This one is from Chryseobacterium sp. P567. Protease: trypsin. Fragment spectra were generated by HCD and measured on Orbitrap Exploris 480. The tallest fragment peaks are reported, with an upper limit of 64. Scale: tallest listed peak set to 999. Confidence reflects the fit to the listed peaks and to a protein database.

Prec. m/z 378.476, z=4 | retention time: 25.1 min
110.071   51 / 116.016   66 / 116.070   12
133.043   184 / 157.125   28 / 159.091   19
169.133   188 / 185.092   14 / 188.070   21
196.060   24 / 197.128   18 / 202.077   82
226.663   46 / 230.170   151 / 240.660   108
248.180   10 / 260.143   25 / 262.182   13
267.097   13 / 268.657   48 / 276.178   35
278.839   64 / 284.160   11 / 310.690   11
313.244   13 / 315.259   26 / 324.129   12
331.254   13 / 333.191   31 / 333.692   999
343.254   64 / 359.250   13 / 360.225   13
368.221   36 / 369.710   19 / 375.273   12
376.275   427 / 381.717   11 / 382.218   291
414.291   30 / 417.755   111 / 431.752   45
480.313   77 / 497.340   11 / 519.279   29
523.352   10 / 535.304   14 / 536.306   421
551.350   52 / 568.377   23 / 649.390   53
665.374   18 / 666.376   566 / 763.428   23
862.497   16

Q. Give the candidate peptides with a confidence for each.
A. [TMT6plex]-IHADPVLC[Carbamidomethyl]K[TMT6plex] (firm)

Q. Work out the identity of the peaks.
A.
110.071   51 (imm(H)) / 116.016   66 (?) / 116.070   12 (?)
133.043   184 (imm(C(cam))) / 157.125   28 (?) / 159.091   19 (?)
169.133   188 (PV-CO internal) / 185.092   14 (?) / 188.070   21 (?)
196.060   24 (?) / 197.128   18 (PV internal) / 202.077   82 (?)
226.663   46 (?) / 230.170   151 (whole tag) / 240.660   108 (b2 2+)
248.180   10 (?) / 260.143   25 (y2-NH3 2+) / 262.182   13 (?)
267.097   13 (?) / 268.657   48 (y2 2+) / 276.178   35 (b3 2+)
278.839   64 (?) / 284.160   11 (?) / 310.690   11 (?)
313.244   13 (?) / 315.259   26 (a1) / 324.129   12 (HAD internal)
331.254   13 (?) / 333.191   31 (?) / 333.692   999 (b4 2+)
343.254   64 (b1) / 359.250   13 (y1-NH3) / 360.225   13 (?)
368.221   36 (?) / 369.710   19 (?) / 375.273   12 (?)
376.275   427 (y1) / 381.717   11 (?) / 382.218   291 (b5 2+)
414.291   30 (?) / 417.755   111 (?) / 431.752   45 (b6 2+)
480.313   77 (b2) / 497.340   11 (?) / 519.279   29 (y2-NH3)
523.352   10 (a3) / 535.304   14 (?) / 536.306   421 (y2)
551.350   52 (b3) / 568.377   23 (?) / 649.390   53 (y3)
665.374   18 (?) / 666.376   566 (b4) / 763.428   23 (b5)
862.497   16 (b6)

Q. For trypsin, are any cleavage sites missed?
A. No missed cleavages.

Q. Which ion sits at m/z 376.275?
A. At m/z 376.275 the ion is y1, which denotes the last residue (K), charge 1+.